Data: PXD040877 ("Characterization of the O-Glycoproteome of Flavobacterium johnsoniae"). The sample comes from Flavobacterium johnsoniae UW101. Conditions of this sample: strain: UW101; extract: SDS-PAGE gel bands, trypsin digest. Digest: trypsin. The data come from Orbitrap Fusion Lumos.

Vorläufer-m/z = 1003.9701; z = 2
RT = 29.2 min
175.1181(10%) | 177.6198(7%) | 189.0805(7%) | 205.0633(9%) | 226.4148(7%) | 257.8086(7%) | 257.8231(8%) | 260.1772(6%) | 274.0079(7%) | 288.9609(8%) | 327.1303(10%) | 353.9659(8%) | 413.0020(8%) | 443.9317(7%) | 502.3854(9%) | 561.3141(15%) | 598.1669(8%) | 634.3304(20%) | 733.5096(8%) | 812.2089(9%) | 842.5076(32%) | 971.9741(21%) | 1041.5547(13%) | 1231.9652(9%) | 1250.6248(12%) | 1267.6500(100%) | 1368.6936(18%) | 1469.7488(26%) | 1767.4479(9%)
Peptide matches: {"GM[+15.9949]EGFTTPETHNKWSLR": "90%"}
Calculated monoisotopic mass: 2005.9316 Da
Mass error: -3.0 ppm
Bonds covered: 7 of 16
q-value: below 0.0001
Protein match: glutaryl-CoA dehydrogenase (ETF) (Fjoh_1290, A5FKE5)
Precursor neutral mass: 2005.926 Da
Order not fixed by the main ion series: G1-M2, E3-F5, P8-E9, T10-K13, W14-L16
Assignments: {"175.1181": "y1", "205.0633": "b2", "327.1303": "b4-CH4SO", "561.3141": "y4", "634.3304": "y10++", "971.9741": "prec-CH4SO++", "1041.5547": "y8", "1250.6248": "y10-NH3", "1267.6500": "y10", "1368.6936": "y11", "1469.7488": "y12"}